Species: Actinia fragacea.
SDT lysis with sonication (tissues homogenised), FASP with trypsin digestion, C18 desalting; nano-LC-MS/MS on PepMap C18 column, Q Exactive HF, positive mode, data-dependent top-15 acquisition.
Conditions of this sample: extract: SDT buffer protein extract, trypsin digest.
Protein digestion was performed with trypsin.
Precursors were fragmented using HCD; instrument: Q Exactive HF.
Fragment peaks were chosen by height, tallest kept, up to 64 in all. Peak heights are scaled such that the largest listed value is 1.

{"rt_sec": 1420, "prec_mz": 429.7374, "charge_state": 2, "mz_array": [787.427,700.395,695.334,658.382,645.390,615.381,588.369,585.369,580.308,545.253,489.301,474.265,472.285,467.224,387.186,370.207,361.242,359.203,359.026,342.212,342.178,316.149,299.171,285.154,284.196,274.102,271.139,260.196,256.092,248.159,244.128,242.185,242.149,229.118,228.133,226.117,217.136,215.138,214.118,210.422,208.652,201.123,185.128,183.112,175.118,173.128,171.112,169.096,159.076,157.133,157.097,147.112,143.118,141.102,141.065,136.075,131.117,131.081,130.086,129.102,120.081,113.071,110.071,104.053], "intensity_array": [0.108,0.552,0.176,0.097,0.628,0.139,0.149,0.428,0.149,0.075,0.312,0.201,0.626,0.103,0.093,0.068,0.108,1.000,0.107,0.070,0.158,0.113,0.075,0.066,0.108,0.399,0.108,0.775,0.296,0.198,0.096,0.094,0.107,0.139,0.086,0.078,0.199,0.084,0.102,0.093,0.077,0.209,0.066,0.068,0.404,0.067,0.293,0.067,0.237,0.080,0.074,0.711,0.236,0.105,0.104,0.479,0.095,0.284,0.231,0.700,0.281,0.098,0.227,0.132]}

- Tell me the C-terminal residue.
  Arginine (R)

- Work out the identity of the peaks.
  175.118 y1 +R | 359.203 y3 +PS | 472.285 y4 +L | 585.369 y5 +L | 700.395 y6 +D | 787.427 y7 +S | 159.076 b2 +AS | 274.102 b3 +D | 387.186 b4 +L | 342.178 y3-NH3 | 228.133 y4-NH3 2+ | 141.065 b2-H2O | 256.092 b3-H2O | 131.081 a2 | 316.149 int SDL

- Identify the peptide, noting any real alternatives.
  * ASDLLPSR (confidence 99%)